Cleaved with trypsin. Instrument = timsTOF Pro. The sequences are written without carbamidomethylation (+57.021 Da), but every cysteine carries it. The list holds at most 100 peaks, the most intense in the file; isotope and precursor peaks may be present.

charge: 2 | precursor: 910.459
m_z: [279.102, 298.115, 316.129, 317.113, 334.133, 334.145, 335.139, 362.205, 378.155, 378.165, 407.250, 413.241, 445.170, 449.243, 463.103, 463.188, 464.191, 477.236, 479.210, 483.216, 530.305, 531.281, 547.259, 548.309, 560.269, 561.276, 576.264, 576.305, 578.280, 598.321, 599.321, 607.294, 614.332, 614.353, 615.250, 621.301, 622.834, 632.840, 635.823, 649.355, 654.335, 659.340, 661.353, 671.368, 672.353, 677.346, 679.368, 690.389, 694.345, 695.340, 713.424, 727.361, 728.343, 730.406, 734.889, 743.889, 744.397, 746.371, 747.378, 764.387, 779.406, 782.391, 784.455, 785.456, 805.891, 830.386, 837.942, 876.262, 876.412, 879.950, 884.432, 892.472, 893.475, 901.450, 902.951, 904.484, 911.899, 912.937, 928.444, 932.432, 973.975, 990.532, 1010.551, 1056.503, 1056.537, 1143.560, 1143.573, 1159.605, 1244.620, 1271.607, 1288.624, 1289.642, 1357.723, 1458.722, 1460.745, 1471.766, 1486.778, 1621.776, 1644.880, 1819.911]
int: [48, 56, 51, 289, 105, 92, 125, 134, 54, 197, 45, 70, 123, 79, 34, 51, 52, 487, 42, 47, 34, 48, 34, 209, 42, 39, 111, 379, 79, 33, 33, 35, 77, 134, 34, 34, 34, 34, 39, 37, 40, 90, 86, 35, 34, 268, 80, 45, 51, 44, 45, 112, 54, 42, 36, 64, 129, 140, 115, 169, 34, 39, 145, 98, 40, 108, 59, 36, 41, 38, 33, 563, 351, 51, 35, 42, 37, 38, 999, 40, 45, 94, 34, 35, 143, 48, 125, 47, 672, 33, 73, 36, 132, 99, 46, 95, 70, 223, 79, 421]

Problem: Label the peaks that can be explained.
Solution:
316.129 y2-H2O
334.145 y2
362.205 b3
378.165 int VYD
445.170 y3-H2O
449.243 a4
463.188 y3
477.236 b4
548.309 a5
576.264 y4
576.305 b5
622.834 b12^2
649.355 a6
659.340 b6-H2O
672.353 y12^2
677.346 b6
679.368 b13^2
734.889 b14-H2O^2
743.889 b14^2
746.371 b7-H2O
747.378 b7-H2O M+1
764.387 b7
892.472 b8
893.475 b8 M+1
901.450 prec-H2O^2
928.444 y8
1056.537 y9
1143.573 y10
1244.620 y11
1357.723 b13
1458.722 y13
1486.778 b14
1621.776 y14
1819.911 prec

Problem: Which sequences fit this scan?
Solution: VVYDVTSKPPGTIEWE
Chance of being right: 0.99

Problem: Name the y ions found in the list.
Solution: y2, y3, y4, y8, y9, y10, y11, y12, y13 and y14.

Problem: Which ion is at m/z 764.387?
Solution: The peak at m/z 764.387 comes from b7, that is, the first 7 residues (VVYDVTS), charge 1+.

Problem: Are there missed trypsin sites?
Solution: None.

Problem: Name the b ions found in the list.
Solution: b3, b4, b5, b6, b7, b8, b12, b13 and b14.